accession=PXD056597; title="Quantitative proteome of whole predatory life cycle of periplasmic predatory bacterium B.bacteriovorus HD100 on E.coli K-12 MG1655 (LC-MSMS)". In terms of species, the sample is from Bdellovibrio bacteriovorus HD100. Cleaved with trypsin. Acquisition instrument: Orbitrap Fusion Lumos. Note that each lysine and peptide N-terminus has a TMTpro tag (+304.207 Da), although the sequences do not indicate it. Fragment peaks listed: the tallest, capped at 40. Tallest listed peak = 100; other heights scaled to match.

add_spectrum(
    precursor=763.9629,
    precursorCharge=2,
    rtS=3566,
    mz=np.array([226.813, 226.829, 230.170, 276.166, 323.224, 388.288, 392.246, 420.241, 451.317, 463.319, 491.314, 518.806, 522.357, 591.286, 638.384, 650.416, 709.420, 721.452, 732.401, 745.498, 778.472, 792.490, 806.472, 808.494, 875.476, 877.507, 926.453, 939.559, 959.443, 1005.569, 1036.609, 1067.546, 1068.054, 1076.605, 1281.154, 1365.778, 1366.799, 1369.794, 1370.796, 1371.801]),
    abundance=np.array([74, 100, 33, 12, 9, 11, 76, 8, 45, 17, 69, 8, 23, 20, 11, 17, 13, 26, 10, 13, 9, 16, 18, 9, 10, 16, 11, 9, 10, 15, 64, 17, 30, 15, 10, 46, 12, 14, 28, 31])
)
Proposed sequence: SVPFAAQAK (high)
Mods: only the fixed ones; Molecular formula: C58[13C]14H117N13[15N]4O18; Monoisotopic mass: 1525.9114 Da; Precursor mass error: -0.1 ppm; Matched intensity: 45%; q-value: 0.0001; Protein match: Cell wall surface anchor family protein (Bd2133, Q6ML84); Location: 147-155; Protein's organism: Bdellovibrio bacteriovorus; Neutral mass: 1525.911 Da; Order not shown by the fragments: none
Assigned peaks: 392.246: b1 | 451.317: y1 | 463.319: a2 | 491.314: b2 | 518.806: y7^2 | 522.357: y2 | 650.416: y3 | 721.452: y4 | 778.472: a5 | 792.490: y5 | 806.472: b5 | 877.507: b6 | 939.559: y6 | 1005.569: b7 | 1036.609: y7 | 1076.605: b8